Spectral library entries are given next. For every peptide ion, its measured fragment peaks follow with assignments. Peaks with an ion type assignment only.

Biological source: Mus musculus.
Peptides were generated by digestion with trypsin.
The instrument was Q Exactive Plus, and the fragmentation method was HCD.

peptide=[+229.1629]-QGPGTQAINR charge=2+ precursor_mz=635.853
101.07|48 [imm(Q)]
112.09|46 [imm(R-NH3)]
158.09|75 [y1-NH3+]
175.12|436 [y1+]
212.10|38 [internal-GPG]
230.11|29 [internal-TQ]
230.17|1000 [tag ion]
272.13|207 [y2-NH3+]
289.16|94 [y2+]
330.23|381 [a1+]
358.23|573 [b1+]
415.25|273 [b2+]
473.28|37 [y4+]
569.32|96 [b4+]
626.85|95 [prec-H2O++]
627.34|246 [prec-NH3++]
670.37|124 [b5+]
759.41|35 [y7+]
798.43|196 [b6+]
856.46|132 [y8+]
869.47|238 [b7+]
913.48|347 [y9+]
Confidence in the match: secure

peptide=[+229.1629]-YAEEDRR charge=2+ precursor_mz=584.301
112.09|72 [imm(R-NH3)]
157.11|62 [y1-H2O+]
158.09|81 [y1-NH3+]
175.12|1000 [y1+]
230.17|315 [tag ion]
313.21|56 [y2-H2O+]
314.19|86 [y2-NH3+]
331.22|185 [y2+]
365.24|98 [a1+]
393.23|141 [b1+]
436.28|28 [a2+]
464.27|89 [b2+]
497.25|127 [b6++]
565.32|31 [a3+]
593.31|122 [b3+]
694.36|31 [a4+]
722.35|75 [b4+]
837.38|251 [b5+]
993.48|58 [b6+]
Confidence in the match: probable

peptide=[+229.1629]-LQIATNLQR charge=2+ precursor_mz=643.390
101.07|41 [imm(Q)]
112.09|45 [imm(R-NH3)]
158.09|84 [y1-NH3+]
175.12|586 [y1+]
214.15|33 [internal-QI-CO]
216.10|35 [internal-TN]
230.17|1000 [tag ion]
242.15|64 [internal-QI]
286.15|93 [y2-NH3+]
303.18|30 [y2+]
315.26|195 [a1+]
343.25|279 [b1+]
443.32|38 [a2+]
471.31|305 [b2+]
513.28|47 [y4-NH3+]
530.30|37 [y4+]
556.40|65 [a3+]
584.39|186 [b3+]
631.35|54 [y5+]
634.88|62 [prec-NH3++]
655.43|137 [b4+]
702.38|96 [y6+]
738.47|38 [b5-H2O+]
756.48|108 [b5+]
815.47|75 [y7+]
842.52|31 [a6+]
870.52|172 [b6+]
926.50|43 [y8-NH3+]
943.53|175 [y8+]
983.60|65 [b7+]
Confidence in the match: secure

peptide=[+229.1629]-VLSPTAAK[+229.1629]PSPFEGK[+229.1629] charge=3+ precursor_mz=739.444
120.08|33 [imm(F)]
230.17|1000 [tag ion]
301.24|224 [a1+]
329.24|383 [b1+]
376.27|85 [y1+]
403.73|29 [y5++]
414.33|23 [a2+]
433.30|209 [y2+]
442.32|233 [b2+]
501.36|33 [a3+]
511.34|28 [b3-H2O+]
529.35|223 [b3+]
562.34|63 [y3+]
613.38|45 [internal-AK[+229.1629]PS]
613.89|287 [b8++]
674.40|50 [y8++]
698.44|67 [internal-PTAAK[+229.1629]]
705.94|63 [b10++]
709.40|29 [y4+]
709.92|29 [y9++]
727.45|37 [b5+]
733.77|30 [prec-NH3+++]
745.44|28 [y10++]
798.49|53 [b6+]
806.46|217 [y5+]
844.49|83 [y12++]
844.99|98 [y12++ 13C]
869.52|59 [b7+]
888.00|56 [y13++]
893.49|51 [y6+]
944.55|67 [y14++]
990.54|341 [y7+]
Confidence in the match: secure